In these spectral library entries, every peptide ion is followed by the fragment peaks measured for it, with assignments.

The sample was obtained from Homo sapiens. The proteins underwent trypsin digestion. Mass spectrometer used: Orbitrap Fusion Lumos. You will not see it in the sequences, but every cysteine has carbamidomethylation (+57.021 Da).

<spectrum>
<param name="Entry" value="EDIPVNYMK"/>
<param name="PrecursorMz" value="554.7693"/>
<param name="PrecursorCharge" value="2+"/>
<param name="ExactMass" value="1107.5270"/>
<mzs>110.071 120.080 129.102 130.086 136.075 142.122 147.112 169.133 175.119 187.144 197.128 199.071 215.139 217.081 227.066 245.076 278.113 278.153 284.123 311.171 312.156 376.194 441.215 446.239 474.234 529.277 579.347 605.279 654.327 675.381 694.376 699.858 751.378 822.431 832.426 864.462 865.406 869.458 893.470 996.466</mzs>
<intensities>9 10 15 5 6 6 13 15 4 65 7 8 16 7 20 41 4 6 3 13 5 43 8 7 13 6 5 5 13 13 8 4 100 5 5 5 8 6 35 5</intensities>
<annotation>"" "" "y(1)-H2O" "y(1)-NH3" "immonium Y" "" "y(1)" "int. PV-CO" "" "" "int. PV" "" "" "a(2)" "b(2)-H2O" "b(2)" "int. NY" "y(2)" "" "int. PVN" "" "y(6)++" "y(3)" "" "int. PVNY" "" "" "" "y(5)" "" "" "" "y(6)" "" "" "y(7)" "" "" "" ""</annotation>
</spectrum>
Conf.: confident

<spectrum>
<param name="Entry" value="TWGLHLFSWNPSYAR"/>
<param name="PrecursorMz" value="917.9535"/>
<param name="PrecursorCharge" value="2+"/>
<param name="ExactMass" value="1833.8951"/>
<mzs>147.112 170.937 175.119 178.216 199.179 216.098 223.156 251.149 255.864 285.942 308.172 343.232 345.155 377.407 567.307 577.294 593.307 595.304 671.340 689.336 707.353 708.376 738.328 841.422 893.420 894.427 909.462 951.441 980.225 980.456 1102.510 1127.524 1223.566 1240.611 1377.661 1393.693 1547.793</mzs>
<intensities>7 7 17 61 15 11 10 25 8 8 14 11 22 9 11 11 26 16 10 13 12 25 11 12 12 13 14 11 14 51 12 100 12 61 25 13 14</intensities>
<annotation>"" "" "y(1)" "" "" "" "int. LH-CO" "int. LH" "" "" "int. GLH" "" "b(3)" "" "" "b(5)-H2O" "y(5)" "b(5)" "" "y(11)++" "y(6)" "b(6)" "" "" "y(7)" "y(7) 13C" "" "" "" "y(8)" "" "y(9)" "y(10)-NH3" "y(10)" "y(11)" "" "y(13)"</annotation>
</spectrum>
Conf.: confident